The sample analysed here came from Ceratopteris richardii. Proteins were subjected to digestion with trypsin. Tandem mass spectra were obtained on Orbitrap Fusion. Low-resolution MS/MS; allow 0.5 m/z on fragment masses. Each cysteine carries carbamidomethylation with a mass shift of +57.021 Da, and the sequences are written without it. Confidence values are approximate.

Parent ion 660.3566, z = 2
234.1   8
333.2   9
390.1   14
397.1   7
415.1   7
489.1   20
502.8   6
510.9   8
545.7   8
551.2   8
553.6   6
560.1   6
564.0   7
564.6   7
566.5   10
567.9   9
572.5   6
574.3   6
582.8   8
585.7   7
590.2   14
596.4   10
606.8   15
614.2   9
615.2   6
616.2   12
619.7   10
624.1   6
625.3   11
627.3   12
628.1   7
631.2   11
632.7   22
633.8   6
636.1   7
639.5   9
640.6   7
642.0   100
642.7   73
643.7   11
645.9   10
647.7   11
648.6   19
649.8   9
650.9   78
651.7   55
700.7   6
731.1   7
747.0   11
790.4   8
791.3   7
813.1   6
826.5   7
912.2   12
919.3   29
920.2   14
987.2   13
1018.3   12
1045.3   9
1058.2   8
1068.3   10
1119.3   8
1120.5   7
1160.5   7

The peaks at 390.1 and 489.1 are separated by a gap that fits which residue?
The gap comes to 99.0. The residue that fits is valine (V), residue mass 99.1.

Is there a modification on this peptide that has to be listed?
None to report.

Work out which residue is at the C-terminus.
Lysine, i.e. K.

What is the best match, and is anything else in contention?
{"VTTVEEATVGVSK": 0.99}

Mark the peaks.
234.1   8 y2
333.2   9 y3
390.1   14 y4
397.1   7 n/a
415.1   7 n/a
489.1   20 y5
502.8   6 n/a
510.9   8 n/a
545.7   8 n/a
551.2   8 n/a
553.6   6 n/a
560.1   6 y11++
564.0   7 n/a
564.6   7 n/a
566.5   10 n/a
567.9   9 n/a
572.5   6 n/a
574.3   6 n/a
582.8   8 n/a
585.7   7 n/a
590.2   14 y6
596.4   10 n/a
606.8   15 n/a
614.2   9 n/a
615.2   6 n/a
616.2   12 n/a
619.7   10 n/a
624.1   6 n/a
625.3   11 n/a
627.3   12 n/a
628.1   7 n/a
631.2   11 n/a
632.7   22 n/a
633.8   6 n/a
636.1   7 n/a
639.5   9 n/a
640.6   7 n/a
642.0   100 n/a
642.7   73 n/a
643.7   11 n/a
645.9   10 n/a
647.7   11 n/a
648.6   19 n/a
649.8   9 n/a
650.9   78 parent-H2O++
651.7   55 n/a
700.7   6 n/a
731.1   7 n/a
747.0   11 n/a
790.4   8 y8
791.3   7 n/a
813.1   6 b8-H2O
826.5   7 n/a
912.2   12 b9-H2O
919.3   29 y9
920.2   14 y9 M+1
987.2   13 b10
1018.3   12 y10
1045.3   9 n/a
1058.2   8 n/a
1068.3   10 n/a
1119.3   8 y11
1120.5   7 y11 M+1
1160.5   7 n/a

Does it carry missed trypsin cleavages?
No missed cleavages.

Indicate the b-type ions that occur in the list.
b10.

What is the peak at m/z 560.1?
The ion y11++ gives the peak at m/z 560.1; it corresponds to the last 11 residues (TVEEATVGVSK), charge 2+.

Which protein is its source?
3-oxoacyl-[acyl-carrier-protein] reductase (KP509_14G057000, A0A8T2TC01), residues 69 to 81.